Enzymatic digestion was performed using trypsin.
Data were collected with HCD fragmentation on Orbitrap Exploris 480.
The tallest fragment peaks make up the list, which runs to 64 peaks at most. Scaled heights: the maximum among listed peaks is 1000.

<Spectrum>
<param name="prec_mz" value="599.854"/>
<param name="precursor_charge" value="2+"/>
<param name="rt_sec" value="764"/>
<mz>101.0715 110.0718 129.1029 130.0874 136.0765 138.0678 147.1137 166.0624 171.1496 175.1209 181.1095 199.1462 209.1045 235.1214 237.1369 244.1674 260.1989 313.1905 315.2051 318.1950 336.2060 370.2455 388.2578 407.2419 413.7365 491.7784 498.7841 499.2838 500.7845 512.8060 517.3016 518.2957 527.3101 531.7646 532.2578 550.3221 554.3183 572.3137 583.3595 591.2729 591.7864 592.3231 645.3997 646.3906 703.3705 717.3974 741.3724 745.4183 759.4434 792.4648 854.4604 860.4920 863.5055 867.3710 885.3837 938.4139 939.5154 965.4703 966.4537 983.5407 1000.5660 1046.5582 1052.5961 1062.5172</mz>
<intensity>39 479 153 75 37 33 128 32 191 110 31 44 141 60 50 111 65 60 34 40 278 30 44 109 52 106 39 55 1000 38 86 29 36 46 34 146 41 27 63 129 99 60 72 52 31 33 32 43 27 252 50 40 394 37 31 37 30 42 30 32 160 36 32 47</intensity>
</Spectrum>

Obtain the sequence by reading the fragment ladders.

Neutral precursor mass: 1197.693 Da, from m/z 599.854 at charge 2+.

The y ladder begins at 19.018 (water plus a proton) and is read from the C-terminus:
y1 147.1137: +128.0959 = K
y2 260.1989: +113.0852 = L/I
y3 388.2578: +128.0589 = Q
y4 517.3016: +129.0438 = E
y5 645.3997: +128.0981 = K
y6 792.4648: +147.0651 = F
y7 863.5055: +71.0407 = A
y8 1000.5660: +137.0605 = H
Interval from the last y ion to the full peptide (MH+): 198.13 = possibly V + V

b series from the N-terminal end, starting value H+ (1.007):
b2 199.1462: +198.1389 = possibly V + V
b3 336.2060: +137.0598 = H
b4 407.2419: +71.0359 = A
b5 554.3183: +147.0764 = F
b(n) 939.5154: +385.1971 = a gap that this step does not resolve
b(n) 1052.5961: +113.0807 = L/I
Mass difference, last b ion to MH+ minus H2O: 128.09 = K

So far the sequence reads <gap 198.1389>HAFKEQLK, with masses in place of the unread parts. Each L may be isoleucine.

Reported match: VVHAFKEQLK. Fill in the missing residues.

198.1389 Da is VV, whose residues add up to 198.137.
Calculated mass 1197.687 Da; observed 1197.693 Da.

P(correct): 0.99
Peak assignments:
147.1137 y1
260.1989 y2
388.2578 y3
517.3016 y4
645.3997 y5
792.4648 y6
863.5055 y7
1000.5660 y8
500.7845 y8(2+)
550.3221 y9(2+)
199.1462 b2
336.2060 b3
407.2419 b4
554.3183 b5
939.5154 b8
1052.5961 b9
129.1029 y1-H2O
130.0874 y1-NH3
370.2455 y3-H2O
983.5407 y8-NH3
491.7784 y8-H2O(2+)
318.1950 b3-H2O
518.2957 b9-NH3(2+)
171.1496 a2
181.1095 internal HA-CO
209.1045 internal HA
237.1369 internal VH
101.0715 Q immonium
110.0718 H immonium
Looks chimeric with: HPFDTTADAPK/2 at m/z 600.29, with b2 235.1214, y2 244.1674, y3 315.2051, y7 703.3705, b8 885.3837, y9 965.4703, y10 1062.5172